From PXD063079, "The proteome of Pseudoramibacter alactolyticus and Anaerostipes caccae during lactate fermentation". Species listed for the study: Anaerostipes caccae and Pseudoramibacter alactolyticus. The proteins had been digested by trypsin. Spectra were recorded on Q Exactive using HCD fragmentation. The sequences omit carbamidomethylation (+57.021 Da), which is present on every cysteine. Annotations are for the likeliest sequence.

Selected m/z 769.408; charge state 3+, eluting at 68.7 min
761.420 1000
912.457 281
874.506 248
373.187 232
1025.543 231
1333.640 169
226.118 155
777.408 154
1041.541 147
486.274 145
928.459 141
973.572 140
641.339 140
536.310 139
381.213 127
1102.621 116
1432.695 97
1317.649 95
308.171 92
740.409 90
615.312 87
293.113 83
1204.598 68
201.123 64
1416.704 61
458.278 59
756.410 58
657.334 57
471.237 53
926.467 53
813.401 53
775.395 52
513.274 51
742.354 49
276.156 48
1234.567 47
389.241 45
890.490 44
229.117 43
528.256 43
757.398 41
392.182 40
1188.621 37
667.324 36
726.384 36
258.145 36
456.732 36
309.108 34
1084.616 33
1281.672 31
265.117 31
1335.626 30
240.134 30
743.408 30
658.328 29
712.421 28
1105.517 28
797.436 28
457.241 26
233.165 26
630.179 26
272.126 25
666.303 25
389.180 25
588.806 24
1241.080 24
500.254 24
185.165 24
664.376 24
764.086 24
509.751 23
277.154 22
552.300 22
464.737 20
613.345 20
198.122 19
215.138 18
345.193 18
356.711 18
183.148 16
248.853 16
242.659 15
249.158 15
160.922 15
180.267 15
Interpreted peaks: nothing assigned
Leading candidate: no reliable match
Neutral mass: 2305.202 Da